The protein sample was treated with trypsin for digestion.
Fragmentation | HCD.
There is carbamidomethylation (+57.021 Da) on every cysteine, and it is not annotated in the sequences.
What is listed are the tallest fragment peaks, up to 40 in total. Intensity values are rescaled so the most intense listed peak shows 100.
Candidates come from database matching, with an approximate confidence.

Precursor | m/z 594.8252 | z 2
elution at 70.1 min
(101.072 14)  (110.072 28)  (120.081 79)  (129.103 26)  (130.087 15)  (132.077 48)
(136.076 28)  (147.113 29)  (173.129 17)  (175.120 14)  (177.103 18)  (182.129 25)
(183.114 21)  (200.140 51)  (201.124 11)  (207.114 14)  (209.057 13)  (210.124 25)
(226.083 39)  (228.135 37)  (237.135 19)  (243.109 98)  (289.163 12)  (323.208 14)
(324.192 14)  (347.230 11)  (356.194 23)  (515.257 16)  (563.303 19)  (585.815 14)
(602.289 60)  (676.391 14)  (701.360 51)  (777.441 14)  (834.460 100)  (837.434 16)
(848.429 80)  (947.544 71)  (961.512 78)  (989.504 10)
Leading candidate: QVIFVSPENR
How sure: 0.99
Mods: none
Theoretical neutral mass: 1187.6299 Da
Precursor error: +5.0 ppm
Explained intensity: 43%
Cleavages seen: 7 of 9
Stretches of unproven order: Q1-V2, P7-E8
Peak assignments: 848.429 y7; 120.081 imm. F; 961.512 y8; 602.289 y5; 200.140 a2; 701.360 y6; 228.135 b2; 210.124 b2-H2O; 515.257 y4; 585.815 precursor-H2O++; 101.072 a1; 323.208 b3-H2O; 324.192 b3-NH3; 175.120 y1; 289.163 y2